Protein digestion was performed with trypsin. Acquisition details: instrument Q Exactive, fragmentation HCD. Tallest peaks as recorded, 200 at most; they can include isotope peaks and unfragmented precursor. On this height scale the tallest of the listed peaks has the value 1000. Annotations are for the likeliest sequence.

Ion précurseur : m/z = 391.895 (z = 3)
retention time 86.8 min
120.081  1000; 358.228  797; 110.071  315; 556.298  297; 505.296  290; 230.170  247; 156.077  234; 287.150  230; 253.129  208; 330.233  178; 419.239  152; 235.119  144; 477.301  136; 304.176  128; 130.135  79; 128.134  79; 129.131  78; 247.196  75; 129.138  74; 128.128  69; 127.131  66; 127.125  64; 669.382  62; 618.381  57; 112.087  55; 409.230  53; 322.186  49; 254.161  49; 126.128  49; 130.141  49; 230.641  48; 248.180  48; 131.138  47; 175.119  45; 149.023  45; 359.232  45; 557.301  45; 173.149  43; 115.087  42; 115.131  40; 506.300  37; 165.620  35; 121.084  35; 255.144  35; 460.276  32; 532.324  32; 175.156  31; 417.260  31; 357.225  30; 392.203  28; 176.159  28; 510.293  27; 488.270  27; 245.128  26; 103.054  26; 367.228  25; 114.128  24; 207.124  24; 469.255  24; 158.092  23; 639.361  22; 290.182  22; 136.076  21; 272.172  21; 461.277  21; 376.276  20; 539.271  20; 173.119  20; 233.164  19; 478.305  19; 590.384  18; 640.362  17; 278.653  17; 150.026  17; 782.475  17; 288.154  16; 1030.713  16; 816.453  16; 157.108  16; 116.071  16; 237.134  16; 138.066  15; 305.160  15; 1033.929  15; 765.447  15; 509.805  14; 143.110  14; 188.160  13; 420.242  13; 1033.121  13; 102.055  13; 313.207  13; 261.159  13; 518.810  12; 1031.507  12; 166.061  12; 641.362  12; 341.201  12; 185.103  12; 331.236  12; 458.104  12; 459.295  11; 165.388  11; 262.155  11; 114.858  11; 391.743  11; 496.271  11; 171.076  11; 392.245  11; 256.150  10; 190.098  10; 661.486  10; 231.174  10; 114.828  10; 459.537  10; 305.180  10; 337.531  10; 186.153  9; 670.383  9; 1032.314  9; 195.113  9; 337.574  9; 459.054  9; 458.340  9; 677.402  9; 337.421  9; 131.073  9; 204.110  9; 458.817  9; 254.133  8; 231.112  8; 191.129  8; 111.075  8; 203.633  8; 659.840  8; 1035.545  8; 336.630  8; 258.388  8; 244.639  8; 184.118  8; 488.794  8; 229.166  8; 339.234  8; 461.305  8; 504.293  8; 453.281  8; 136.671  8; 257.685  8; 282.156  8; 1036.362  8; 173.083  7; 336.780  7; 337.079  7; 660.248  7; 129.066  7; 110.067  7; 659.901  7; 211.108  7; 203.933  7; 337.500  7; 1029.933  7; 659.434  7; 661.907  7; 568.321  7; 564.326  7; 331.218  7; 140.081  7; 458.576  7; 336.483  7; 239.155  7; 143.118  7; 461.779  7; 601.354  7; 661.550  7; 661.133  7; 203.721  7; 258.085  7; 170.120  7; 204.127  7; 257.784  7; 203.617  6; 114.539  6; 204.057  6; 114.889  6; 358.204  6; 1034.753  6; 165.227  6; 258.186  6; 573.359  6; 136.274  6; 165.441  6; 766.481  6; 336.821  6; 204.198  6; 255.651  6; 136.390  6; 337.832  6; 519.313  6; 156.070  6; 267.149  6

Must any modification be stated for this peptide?
Modified: yes (a TMT 6/10/11-plex tag on the N-terminus).

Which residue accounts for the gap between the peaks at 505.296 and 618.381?
A residue mass of 113.084, that of leucine or isoleucine (L/I), matches the observed gap of 113.085.

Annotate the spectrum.
156.08 y1 +H | 253.13 y2 +P | 409.23 y3 +R | 556.30 y4 +F | 278.65 y4^2+ | 669.38 y5 +L | 816.45 y6 +F | 358.23 b1 +[+229.1629]-Q | 505.30 b2 +F | 618.38 b3 +L | 765.45 b4 +F | 509.81 b6^2+ +RP | 138.07 y1-H2O | 235.12 y2-H2O | 539.27 y4-NH3 | 488.27 b2-NH3 | 601.35 b3-NH3 | 330.23 a1 | 477.30 a2 | 590.38 a3 | 233.16 int. FL-CO | 254.16 int. RP | 261.16 int. FL | 304.18 int. FR | 417.26 int. LFR | 564.33 int. FLFR | 110.07 Imm-H | 112.09 Imm-R-NH3 | 120.08 Imm-F | 230.17 whole tag | 126.13 tag reporter | 127.13 tag reporter | 127.13 tag reporter | 128.13 tag reporter | 128.13 tag reporter | 129.13 tag reporter | 129.14 tag reporter | 130.14 tag reporter | 130.14 tag reporter | 131.14 tag reporter | 111.08 Imm-H iso1 | 121.08 Imm-F iso1 | 231.17 whole tag iso1 | 254.13 y2 iso1 | 305.18 int. FR iso1 | 331.24 a1 iso1 | 359.23 b1 iso1 | 478.31 a2 iso1 | 506.30 b2 iso1 | 557.30 y4 iso1 | 670.38 y5 iso1

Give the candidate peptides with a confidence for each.
[+229.1629]-QFLFRPH
Confidence in the match: 0.99